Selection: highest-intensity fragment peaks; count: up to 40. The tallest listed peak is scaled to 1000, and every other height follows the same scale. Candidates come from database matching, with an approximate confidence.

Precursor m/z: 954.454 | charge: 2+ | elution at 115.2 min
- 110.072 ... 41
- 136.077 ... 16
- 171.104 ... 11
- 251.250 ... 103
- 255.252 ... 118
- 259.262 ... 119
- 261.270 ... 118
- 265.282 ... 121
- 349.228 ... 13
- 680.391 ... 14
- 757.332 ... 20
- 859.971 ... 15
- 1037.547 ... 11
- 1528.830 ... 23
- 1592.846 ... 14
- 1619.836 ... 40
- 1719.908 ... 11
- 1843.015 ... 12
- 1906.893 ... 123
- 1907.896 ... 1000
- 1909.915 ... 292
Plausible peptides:
* [TMTpro]-LMMAGIDDC[Carbamidomethyl]YTSAR, probability 60%
Annotated peaks:
- 110.072 ... 41 none
- 136.077 ... 16 imm. Y
- 171.104 ... 11 none
- 251.250 ... 103 none
- 255.252 ... 118 none
- 259.262 ... 119 none
- 261.270 ... 118 none
- 265.282 ... 121 none
- 349.228 ... 13 none
- 680.391 ... 14 b3
- 757.332 ... 20 y6
- 859.971 ... 15 none
- 1037.547 ... 11 none
- 1528.830 ... 23 none
- 1592.846 ... 14 none
- 1619.836 ... 40 none
- 1719.908 ... 11 none
- 1843.015 ... 12 none
- 1906.893 ... 123 none
- 1907.896 ... 1000 prec
- 1909.915 ... 292 none

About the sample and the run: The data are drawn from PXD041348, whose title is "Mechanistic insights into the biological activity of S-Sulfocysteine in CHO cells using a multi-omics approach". This sample is of Cricetulus griseus origin. The sample: run type: fraction series; strain: CHO-K1 GS; material: cells; extract: tryptic peptides, high pH reversed-phase fraction; fraction: fraction 3. Proteins were cut into peptides with trypsin. Run on timsTOF Pro.